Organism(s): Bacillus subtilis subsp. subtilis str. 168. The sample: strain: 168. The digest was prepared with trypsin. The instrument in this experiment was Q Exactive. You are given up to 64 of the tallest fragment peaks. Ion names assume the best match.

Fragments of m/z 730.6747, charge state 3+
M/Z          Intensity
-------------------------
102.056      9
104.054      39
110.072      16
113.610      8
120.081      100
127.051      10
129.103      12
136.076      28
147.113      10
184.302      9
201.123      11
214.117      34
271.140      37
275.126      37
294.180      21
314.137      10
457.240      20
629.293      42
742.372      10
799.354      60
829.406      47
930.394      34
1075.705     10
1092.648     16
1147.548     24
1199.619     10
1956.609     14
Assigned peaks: Imm-E 102.056, Imm-M 104.054, Imm-H 110.072, Imm-F 120.081, y1-H2O 129.103, Imm-Y 136.076, y1 147.113, internal-SI 201.123, b2 275.126, y2 294.180, y3 457.240, y5 629.293, y6 742.372, b6 799.354, y7 829.406, b7 930.394, y10 1147.548
Putative IDs: {"HHTFFEMLGNFSIGDYFK": "99%"}
PTMs: none
Species: Bacillus subtilis
Measured neutral mass: 2189.002 Da
Order taken from the database: T3-E6, G9-F11, G14-D15